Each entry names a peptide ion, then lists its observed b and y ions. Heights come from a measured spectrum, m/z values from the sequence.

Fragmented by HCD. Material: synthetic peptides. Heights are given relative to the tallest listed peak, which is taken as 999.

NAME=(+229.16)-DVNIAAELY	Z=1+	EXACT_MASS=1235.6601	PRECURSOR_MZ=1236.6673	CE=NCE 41
# m/z | intensità | assegnazione
345.1971 | 699 | b1
444.2656 | 330 | b2
558.3085 | 999 | b3
671.3926 | 240 | b4
742.4297 | 210 | b5
813.4668 | 60 | b6
942.5094 | 20 | b7
END

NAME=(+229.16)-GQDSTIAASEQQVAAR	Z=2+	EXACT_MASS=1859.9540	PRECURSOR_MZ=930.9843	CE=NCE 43
# m/z | intensità | assegnazione
175.1190 | 729 | y1
246.1561 | 90 | y2
287.1917 | 380 | b1
317.1932 | 170 | y3
415.2502 | 270 | b2
416.2616 | 120 | y4
530.2772 | 999 | b3
544.3202 | 70 | y5
617.3092 | 300 | b4
672.3787 | 270 | y6
718.3569 | 649 | b5
801.4213 | 30 | y7
831.4410 | 410 | b6
888.4534 | 80 | y8
902.4781 | 340 | b7
959.4905 | 100 | y9
973.5152 | 170 | b8
1030.5276 | 130 | y10
1060.5472 | 60 | b9
1143.6117 | 50 | y11
1189.5898 | 50 | b10
1244.6593 | 50 | y12
1317.6484 | 40 | b11
1331.6914 | 150 | y13
1446.7183 | 30 | y14
END

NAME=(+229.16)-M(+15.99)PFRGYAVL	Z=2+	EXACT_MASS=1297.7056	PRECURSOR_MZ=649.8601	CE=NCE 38
# m/z | intensità | assegnazione
132.1019 | 180 | y1
231.1703 | 340 | y2
377.2056 | 619 | b1
389.2176 | 80 | b4^2
417.7283 | 20 | b5^2
499.2600 | 50 | b6^2
534.7786 | 140 | b7^2
584.3127 | 120 | b8^2
621.3268 | 60 | b3
678.3933 | 50 | y6
825.4617 | 30 | y7
922.5145 | 999 | y8
1068.5498 | 20 | b7
END